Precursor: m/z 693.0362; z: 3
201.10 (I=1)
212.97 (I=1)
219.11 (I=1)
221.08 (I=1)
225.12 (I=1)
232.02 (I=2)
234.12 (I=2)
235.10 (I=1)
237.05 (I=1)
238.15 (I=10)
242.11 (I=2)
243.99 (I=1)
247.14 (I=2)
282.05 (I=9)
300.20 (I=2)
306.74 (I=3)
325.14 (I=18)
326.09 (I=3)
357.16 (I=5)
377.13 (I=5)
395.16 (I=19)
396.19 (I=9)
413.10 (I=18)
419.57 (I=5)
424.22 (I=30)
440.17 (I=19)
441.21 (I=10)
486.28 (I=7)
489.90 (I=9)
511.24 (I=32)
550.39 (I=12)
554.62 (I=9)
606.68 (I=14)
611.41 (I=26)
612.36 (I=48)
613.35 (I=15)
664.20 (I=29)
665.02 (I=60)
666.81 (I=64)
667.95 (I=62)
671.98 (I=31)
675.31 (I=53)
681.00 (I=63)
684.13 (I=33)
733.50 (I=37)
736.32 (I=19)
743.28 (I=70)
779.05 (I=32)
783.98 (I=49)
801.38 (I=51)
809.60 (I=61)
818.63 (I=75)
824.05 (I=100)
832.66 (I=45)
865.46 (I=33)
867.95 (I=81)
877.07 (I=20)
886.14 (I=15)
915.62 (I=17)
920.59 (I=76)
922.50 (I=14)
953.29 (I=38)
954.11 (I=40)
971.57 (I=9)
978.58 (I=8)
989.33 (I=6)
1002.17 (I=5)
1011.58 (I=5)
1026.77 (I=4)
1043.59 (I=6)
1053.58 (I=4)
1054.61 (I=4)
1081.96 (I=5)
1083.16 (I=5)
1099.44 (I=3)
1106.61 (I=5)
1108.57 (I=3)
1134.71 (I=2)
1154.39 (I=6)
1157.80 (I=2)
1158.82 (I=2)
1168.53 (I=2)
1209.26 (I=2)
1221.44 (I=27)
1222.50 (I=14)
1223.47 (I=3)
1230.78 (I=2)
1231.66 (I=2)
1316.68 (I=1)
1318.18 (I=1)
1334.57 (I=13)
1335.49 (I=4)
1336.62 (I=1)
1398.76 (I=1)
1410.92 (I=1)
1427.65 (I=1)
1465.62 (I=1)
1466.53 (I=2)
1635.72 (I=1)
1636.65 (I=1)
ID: DPSLPLLELQDIMTSVSGR(+6.02)
Posterior probability: 0.99
PTMs: a heavy SILAC label on R19
Theoretical neutral mass: 2076.0868 Da
Precursor mass error: -0.0 ppm
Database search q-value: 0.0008
From protein: Acetyl-CoA carboxylase 1 (ACACA, Q13085)
Position in protein: 891-909
Observed mass: 2076.087 Da
Ions assigned: y2 = 238.15; y3 = 325.14; y4 = 424.22; y5 = 511.24; y6 = 612.36; y6++ = 306.74; y7 = 743.28; y9 = 971.57; y9++ = 486.28; y10 = 1099.44; y10++ = 550.39; y11++ = 606.68; y15++ = 832.66; b3 = 300.20; b4 = 413.10; b7 = 736.32; b8 = 865.46; b9 = 978.58; b9++ = 489.90; b10 = 1106.61; b11++ = 611.41; b12 = 1334.57; b13++ = 733.50; b14++ = 783.98; b16++ = 877.07; b17++ = 920.59; b3-H2O = 282.05; b4-H2O = 395.16; b15-H2O++ = 818.63; b16-H2O++ = 867.95; y6 iso1 = 613.35; b12 iso1 = 1335.49

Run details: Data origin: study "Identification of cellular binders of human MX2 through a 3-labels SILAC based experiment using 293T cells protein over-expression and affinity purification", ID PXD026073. Sample: Homo sapiens. Experimental condition: strain: 293T; material: cell lysate; extract: streptavidin affinity purification. Enzyme: trypsin. Run on LTQ Orbitrap Velos. Fragment tolerance: 0.5 m/z.